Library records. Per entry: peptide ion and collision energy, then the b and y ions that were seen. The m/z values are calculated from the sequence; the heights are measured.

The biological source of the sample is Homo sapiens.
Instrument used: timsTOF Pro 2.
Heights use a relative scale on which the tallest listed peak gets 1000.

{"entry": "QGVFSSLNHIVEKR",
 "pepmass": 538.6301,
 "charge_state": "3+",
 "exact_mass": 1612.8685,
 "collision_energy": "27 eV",
 "mass": [285.156,303.214,391.238,432.224,531.325,548.317,591.817,591.833,644.409,665.367,714.902,743.412,781.468],
 "rel": [113,343,427,216,338,1000,588,686,172,931,544,490,206],
 "label": ["b3","y2","y6^2","b4","y4","y9^2","b11^2","y10^2","y5","y11^2","y12^2","y13^2","y6"]}

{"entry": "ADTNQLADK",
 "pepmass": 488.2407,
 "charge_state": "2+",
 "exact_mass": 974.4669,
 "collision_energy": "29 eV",
 "mass": [262.140,333.177,402.162,446.261,530.221,574.320,643.305,688.362,714.342,789.410,904.437],
 "rel": [494,809,543,512,414,395,543,469,506,1000,346],
 "label": ["y2","y3","b4","y4","b5","y5","b6","y6","b7","y7","y8"]}

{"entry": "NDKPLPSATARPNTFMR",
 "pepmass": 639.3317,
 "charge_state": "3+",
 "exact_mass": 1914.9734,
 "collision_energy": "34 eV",
 "mass": [358.172,455.225,554.276,568.309,626.317,674.843,731.385,732.384,765.371,779.912,843.959,871.438,901.473,1348.679],
 "rel": [207,195,158,173,225,322,337,283,219,1000,225,179,344,207],
 "label": ["b3","b4","y4","b5","y11^2","y12^2","y13^2","b14^2","y6","y14^2","y15^2","b16^2","y16^2","y12"]}

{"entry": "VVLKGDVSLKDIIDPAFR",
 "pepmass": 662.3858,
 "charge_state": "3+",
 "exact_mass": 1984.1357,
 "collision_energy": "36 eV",
 "mass": [359.698,416.240,490.277,537.801,577.843,594.343,605.304,612.372,634.385,637.859,687.393,711.440,718.388,748.440,773.417,798.472,831.472,832.485,837.465,894.007,911.556,946.499,1039.651,1074.594,1154.678,1187.678,1267.762,1274.710],
 "rel": [676,121,1000,285,618,198,715,43,667,396,449,275,623,372,430,401,435,285,377,734,773,526,222,242,213,92,251,242],
 "label": ["y6^2","y7^2","y4","y9^2","b11^2","y10^2","y5","b6","b12^2","y11^2","y12^2","b7","y6","b14^2","y14^2","b8","y7","b16^2","y15^2","y16^2","b9","y8","b10","y9","b11","y10","b12","y11"]}